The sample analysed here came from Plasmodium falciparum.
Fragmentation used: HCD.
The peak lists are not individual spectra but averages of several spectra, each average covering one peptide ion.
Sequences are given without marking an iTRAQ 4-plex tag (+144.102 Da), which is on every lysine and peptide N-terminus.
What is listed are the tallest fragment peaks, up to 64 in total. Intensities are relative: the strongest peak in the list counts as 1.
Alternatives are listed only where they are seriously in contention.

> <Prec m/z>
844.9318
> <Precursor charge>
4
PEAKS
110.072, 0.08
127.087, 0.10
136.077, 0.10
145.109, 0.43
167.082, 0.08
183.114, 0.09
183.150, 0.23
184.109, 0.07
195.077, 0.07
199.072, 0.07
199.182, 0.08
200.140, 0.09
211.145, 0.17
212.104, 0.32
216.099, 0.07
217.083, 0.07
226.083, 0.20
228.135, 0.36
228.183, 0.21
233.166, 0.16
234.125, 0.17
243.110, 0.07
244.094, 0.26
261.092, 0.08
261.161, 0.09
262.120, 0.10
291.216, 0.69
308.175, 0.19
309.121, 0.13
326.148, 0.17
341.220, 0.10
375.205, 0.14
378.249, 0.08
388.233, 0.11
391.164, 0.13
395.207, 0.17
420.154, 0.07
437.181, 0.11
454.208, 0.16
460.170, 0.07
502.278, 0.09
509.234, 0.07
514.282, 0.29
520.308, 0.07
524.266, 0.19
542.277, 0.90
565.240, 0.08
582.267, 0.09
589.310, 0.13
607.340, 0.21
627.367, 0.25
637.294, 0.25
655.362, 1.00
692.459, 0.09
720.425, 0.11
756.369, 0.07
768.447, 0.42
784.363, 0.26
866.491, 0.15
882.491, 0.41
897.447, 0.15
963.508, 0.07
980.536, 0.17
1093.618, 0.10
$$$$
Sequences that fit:
  YSFLLNPNNQQTSENEFILNFLSNNK [0.90]
Modified residues: only the fixed ones
Chemical formula: C146[13C]6H230N38[15N]2O47
Monoisotopic mass: 3375.6979 Da
Order not shown by the fragments: P7-L19, F21-N25
Marked peaks:
Y immonium	136.077
tag ion	145.109
int(NP-CO)	184.109
int(SE-H2O)	199.072
int(LN-CO)	200.140
int(NP)	212.104
int(EN-CO)	216.099
int(SE)	217.083
int(EN-H2O)	226.083
int(LN)	228.135
int(FL-CO)	233.166
int(NF-CO)	234.125
int(NQ)	243.110
int(EN)	244.094
int(FL)	261.161
int(NF)	262.120
y1	291.216
b1	308.175
int(NPN)	326.148
int(LLN)	341.220
int(LNF)	375.205
y2-NH3	388.233
int(NEF)	391.164
b2	395.207
int(PNNQ)	454.208
int(SENE)	460.170
y3-NH3	502.278
a3	514.282
b3-H2O	524.266
b3	542.277
int(PNNQQ)	582.267
y4-NH3	589.310
a4	627.367
b4	655.362
b5	768.447
y6	866.491
b6	882.491
y7-NH3	963.508
y7	980.536